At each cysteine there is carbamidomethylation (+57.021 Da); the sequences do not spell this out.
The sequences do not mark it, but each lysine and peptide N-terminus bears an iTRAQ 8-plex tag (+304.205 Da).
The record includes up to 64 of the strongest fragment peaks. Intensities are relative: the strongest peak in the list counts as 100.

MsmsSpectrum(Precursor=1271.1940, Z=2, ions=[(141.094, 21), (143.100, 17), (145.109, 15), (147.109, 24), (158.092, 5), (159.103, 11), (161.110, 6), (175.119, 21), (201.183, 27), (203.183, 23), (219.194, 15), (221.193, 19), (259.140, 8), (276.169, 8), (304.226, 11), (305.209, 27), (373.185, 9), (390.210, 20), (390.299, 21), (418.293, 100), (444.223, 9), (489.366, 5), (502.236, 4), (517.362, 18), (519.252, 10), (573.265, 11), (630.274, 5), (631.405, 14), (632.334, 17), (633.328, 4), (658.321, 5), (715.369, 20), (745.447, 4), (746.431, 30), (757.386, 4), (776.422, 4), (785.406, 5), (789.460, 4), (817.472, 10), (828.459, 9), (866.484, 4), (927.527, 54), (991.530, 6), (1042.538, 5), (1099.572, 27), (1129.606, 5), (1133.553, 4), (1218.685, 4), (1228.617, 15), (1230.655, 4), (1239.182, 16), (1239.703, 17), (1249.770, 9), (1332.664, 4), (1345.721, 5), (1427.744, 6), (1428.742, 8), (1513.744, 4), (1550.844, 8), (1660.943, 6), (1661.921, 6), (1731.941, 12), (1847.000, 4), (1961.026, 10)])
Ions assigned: 175.119 y1, 276.169 y2, 390.210 y3, 519.252 y4, 632.334 y5, 991.530 y8, 418.293 b1, 517.362 b2, 631.405 b3, 746.431 b4, 817.472 b5, 1249.770 b6, 1550.844 b9, 158.092 y1-NH3, 259.140 y2-NH3, 373.185 y3-NH3, 715.369 y6-CH4SO, 828.459 y7-CH4SO, 927.527 y8-CH4SO, 1099.572 y10-CH4SO, 1228.617 y11-CH4SO, 1731.941 y13-CH4SO, 1961.026 y15-CH4SO, 390.299 a1, 489.366 a2
Peptide call: IVNDAKEGDVIM[Oxidation]LENTR 0.99
Explained intensity: 55% | Bonds covered: 12 of 16 | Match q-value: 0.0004 | Protein match: Phosphoglycerate kinase (PGK1, Q9M7P7) | Position in protein: 145-161 | Species: Phaeodactylum tricornutum | Measured neutral mass: 2540.373 Da | Residues the ladder does not order: E7-D9, V10-M12

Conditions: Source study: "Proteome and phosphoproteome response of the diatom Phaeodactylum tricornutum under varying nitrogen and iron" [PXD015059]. Sample source (organism): Phaeodactylum tricornutum. Sample conditions: material: cells. Digestion enzyme: trypsin. The mass spectrometer was LTQ Orbitrap Velos.